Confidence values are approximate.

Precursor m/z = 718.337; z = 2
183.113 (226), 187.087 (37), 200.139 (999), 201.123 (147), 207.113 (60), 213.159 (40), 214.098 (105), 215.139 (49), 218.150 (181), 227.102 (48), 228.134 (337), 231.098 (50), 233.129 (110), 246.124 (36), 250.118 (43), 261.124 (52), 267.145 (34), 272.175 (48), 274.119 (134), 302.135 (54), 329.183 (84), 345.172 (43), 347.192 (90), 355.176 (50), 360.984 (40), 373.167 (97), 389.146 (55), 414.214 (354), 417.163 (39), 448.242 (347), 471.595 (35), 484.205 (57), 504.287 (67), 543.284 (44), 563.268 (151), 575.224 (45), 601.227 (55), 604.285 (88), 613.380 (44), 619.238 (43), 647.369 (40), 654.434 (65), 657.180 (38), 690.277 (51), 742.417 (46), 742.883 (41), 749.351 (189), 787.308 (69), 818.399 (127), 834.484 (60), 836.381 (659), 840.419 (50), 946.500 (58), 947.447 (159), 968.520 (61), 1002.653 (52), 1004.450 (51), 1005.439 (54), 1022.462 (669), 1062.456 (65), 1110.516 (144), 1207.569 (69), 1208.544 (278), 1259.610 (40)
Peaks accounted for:
200.139 → a2
201.123 → y2-NH3
218.150 → y2
228.134 → b2
231.098 → internal TE
246.124 → internal WS-CO
274.119 → internal WS
302.135 → internal TEA
329.183 → y3-H2O
345.172 → internal WW-CO
347.192 → y3
373.167 → internal WW
389.146 → internal SWD
414.214 → b3
417.163 → internal DTEA
448.242 → y4
563.268 → y5
575.224 → internal WSWD
749.351 → y6
836.381 → y7
1004.450 → y8-H2O
1005.439 → y8-NH3
1022.462 → y8
1208.544 → y9
Shortlist:
  NLWWSWDTEAK (confidence 0.99)
Elemental formula: C68H90N16O19 | Calculated mass: 1434.6568 Da | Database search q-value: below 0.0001 | Protein: Glycogen phosphorylase family protein (CT1596, Q8KC30) | Location: 14-24 | Protein's organism: Chlorobaculum tepidum | Observed mass: 1434.659 Da | Residues whose order the peaks leave open: N1-L2, A10-K11

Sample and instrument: Sample organism: Chlorobaculum tepidum TLS. Conditions of this sample: material: whole cell lysate; time: 40 hours post incubation. The enzyme used for digestion was trypsin. The method of fragmentation was HCD.